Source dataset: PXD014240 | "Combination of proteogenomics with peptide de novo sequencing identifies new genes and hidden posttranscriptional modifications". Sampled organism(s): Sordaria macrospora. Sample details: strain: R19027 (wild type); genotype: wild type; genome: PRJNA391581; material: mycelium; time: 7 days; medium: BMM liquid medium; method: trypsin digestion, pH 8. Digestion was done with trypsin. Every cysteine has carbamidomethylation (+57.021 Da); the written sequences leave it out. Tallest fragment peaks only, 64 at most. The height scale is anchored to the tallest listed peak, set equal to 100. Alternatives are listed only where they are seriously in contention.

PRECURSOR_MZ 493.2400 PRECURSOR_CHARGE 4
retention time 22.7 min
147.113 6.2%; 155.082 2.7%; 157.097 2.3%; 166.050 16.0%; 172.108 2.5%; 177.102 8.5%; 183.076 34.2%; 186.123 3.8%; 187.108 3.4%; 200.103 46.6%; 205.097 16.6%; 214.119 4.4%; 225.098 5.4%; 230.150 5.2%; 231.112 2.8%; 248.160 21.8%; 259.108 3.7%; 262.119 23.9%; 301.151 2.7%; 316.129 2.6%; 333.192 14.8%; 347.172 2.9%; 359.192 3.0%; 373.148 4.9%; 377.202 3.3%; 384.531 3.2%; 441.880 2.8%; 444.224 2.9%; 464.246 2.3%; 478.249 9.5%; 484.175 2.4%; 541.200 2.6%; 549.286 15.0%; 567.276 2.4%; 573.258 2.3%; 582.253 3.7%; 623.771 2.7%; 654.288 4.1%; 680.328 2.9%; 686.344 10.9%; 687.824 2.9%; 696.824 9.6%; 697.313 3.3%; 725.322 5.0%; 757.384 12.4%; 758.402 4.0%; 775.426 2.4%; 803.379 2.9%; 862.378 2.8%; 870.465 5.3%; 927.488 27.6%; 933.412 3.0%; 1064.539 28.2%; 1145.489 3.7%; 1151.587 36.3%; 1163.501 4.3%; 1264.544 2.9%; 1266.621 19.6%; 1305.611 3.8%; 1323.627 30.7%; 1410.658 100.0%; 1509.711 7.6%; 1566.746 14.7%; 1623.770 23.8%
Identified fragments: y(1) +K (147.113), y(2) +T (248.160), y(3) +E (377.202), y(4) +T (478.249), y(5) +A (549.286), y(6) +H (686.344), y(7) +A (757.384), y(8) +L (870.465), y(9) +G (927.488), y(9)²⁺ (464.246), y(10) +H (1064.539), y(11) +S (1151.587), y(11)³⁺ (384.531), y(13) +GN[+0.9840] (1323.627), y(13)³⁺ (441.880), y(14) +S (1410.658), y(16) +GV (1566.746), y(17) +G (1623.770), b(2) +AQ (200.103), b(3) +F (347.172), y(2)-H2O (230.150), y(3)-H2O (359.192), y(4)-NH3²⁺ (231.112), y(13)-H2O (1305.611), y(14)-H2O²⁺ (696.824), y(14)-NH3²⁺ (697.313), y(17)-H2O²⁺ (803.379), b(2)-NH3 (183.076), a(2) (172.108), int. GV (157.097), int. FG-CO (177.102), int. VS (187.108), int. FG (205.097), int. GGV (214.119), int. SH (225.098), int. FGG (262.119), int. GGVS (301.151)
Candidate: AQFGGVSGN[+0.9840]SHGLAHATETK
Confidence in the match: high
Molecular formula: C83H128N26O30; Backbone bonds with an ion: 16 of 19; Protein match: Ubiquitin carboxyl-terminal hydrolase (SMACR_09023, A0A8S8ZXH7); Residues: 198-217; Precursor neutral mass: 1968.931 Da; Residues the ladder does not order: A1-Q2, G5-V6, G8-N9